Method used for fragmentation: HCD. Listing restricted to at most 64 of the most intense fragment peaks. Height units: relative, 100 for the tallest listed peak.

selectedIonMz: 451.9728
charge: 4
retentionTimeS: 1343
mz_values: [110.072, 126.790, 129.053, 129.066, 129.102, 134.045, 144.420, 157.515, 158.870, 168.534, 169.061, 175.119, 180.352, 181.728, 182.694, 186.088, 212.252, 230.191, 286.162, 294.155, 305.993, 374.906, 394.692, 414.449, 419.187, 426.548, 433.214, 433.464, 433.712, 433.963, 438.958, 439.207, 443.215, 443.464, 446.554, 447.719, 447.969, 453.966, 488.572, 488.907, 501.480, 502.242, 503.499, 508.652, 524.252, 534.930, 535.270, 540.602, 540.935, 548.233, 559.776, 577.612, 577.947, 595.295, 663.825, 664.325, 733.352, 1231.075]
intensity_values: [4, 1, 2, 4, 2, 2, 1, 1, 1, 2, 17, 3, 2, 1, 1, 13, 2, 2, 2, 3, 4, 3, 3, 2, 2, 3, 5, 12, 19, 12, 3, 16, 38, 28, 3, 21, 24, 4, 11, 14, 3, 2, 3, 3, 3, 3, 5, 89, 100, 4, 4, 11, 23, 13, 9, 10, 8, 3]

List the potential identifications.
  GQGVHHAASQVGKEEDR, 99%

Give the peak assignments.
540.935 = y15^3 iso1 | 540.602 = y15^3 | 447.969 = prec-NH3^4 iso1 | 447.719 = prec-NH3^4 | 169.061 = b2-NH3 | 488.907 = y13^3 iso1 | 595.295 = y11^2 | 186.088 = b2 | 488.572 = y13^3 | 664.325 = y12^2 iso1 | 663.825 = y12^2 | 733.352 = y6 | 548.233 = y4 | 110.072 = imm H | 559.776 = y10^2 | 294.155 = internal GVH | 175.119 = y1 | 524.252 = y9^2 | 419.187 = y3